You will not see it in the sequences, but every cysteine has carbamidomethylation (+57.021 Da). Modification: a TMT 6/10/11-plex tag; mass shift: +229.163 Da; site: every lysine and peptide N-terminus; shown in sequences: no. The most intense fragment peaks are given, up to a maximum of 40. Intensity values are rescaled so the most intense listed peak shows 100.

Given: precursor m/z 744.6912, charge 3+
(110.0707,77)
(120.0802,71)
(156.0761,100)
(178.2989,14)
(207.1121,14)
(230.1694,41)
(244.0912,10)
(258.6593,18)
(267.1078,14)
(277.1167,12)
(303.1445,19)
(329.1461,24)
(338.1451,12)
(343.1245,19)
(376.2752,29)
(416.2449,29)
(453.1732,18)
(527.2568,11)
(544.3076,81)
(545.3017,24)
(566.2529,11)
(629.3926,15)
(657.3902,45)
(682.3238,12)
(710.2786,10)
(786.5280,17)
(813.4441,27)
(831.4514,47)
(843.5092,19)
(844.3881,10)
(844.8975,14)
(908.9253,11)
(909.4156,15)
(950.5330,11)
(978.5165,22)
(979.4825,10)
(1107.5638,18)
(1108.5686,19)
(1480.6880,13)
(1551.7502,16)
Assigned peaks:
- 156.0761: y1
- 544.3076: b2
- 110.0707: Imm-H
- 120.0802: Imm-F
- 831.4514: b5
- 657.3902: b3
- 230.1694: whole tag
- 416.2449: b1
- 813.4441: b5-H2O
- 978.5165: b6
- 1108.5686: b7 M+1
- 303.1445: y2
- 453.1732: internal DAHE
- 1107.5638: b7
- 629.3926: a3
- 844.8975: y14++
- 267.1078: internal HE
- 338.1451: internal AHE
- 277.1167: internal FE
- 682.3238: y5
- 527.2568: y4-H2O
- 950.5330: a6
- 908.9253: b13++
- 844.3881: b12++
- 244.0912: internal QD
Top hit: WQISSFEEQDAHELFH (99%)
Modified residues: only the fixed ones | Formula: C99[13C]4H143N24[15N]O31 | Theoretical neutral mass: 2231.0486 Da | Precursor mass error: +1.4 ppm | Cleavages seen: 11 of 15 | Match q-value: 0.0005 | Cleavage: one end was not made by the enzyme

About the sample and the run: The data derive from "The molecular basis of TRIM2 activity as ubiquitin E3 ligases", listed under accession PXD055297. Organisms in this study: Homo sapiens and Mus musculus. Enzymatic digestion was performed using trypsin. Precursors were fragmented using HCD.